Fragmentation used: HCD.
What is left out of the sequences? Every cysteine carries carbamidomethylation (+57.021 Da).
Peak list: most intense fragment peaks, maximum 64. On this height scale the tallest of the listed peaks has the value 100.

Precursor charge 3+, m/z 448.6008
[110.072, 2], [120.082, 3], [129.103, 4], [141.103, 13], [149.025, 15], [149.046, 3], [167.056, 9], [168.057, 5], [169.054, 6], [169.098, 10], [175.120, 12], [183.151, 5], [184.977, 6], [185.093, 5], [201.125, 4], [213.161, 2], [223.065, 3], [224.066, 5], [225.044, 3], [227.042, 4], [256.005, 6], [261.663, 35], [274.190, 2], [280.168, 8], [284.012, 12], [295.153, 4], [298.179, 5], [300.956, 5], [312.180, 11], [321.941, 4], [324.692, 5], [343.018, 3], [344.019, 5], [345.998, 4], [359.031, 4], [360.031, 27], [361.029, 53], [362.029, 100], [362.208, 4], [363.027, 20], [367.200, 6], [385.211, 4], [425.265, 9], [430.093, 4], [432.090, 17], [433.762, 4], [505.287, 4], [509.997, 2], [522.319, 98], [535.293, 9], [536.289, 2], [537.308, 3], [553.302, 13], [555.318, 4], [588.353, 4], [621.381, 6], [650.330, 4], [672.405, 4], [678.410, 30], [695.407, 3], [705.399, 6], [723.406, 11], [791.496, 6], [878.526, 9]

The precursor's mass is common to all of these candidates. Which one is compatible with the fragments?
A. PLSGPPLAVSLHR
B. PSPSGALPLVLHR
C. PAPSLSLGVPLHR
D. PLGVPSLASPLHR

PAPSLSLGVPLHR, listed as C. In terms of matched b and y ions, the counts are 4 for A, 4 for B, 13 for C and 5 for D.

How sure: secure
Marked peaks: 175.120 is y1, 312.180 is y2, 425.265 is y3, 522.319 is y4, 261.663 is y4++, 621.381 is y5, 678.410 is y6, 791.496 is y7, 878.526 is y8, 588.353 is y11++, 169.098 is b2, 553.302 is b6, 723.406 is b8, 295.153 is y2-NH3, 505.287 is y4-NH3, 535.293 is b6-H2O, 705.399 is b8-H2O, 141.103 is a2, 185.093 is int PS, 201.125 is int SL, 280.168 is int PSL-H2O, 298.179 is int PSL, 385.211 is int PSLS, 555.318 is int PSLSLG, 110.072 is imm(H)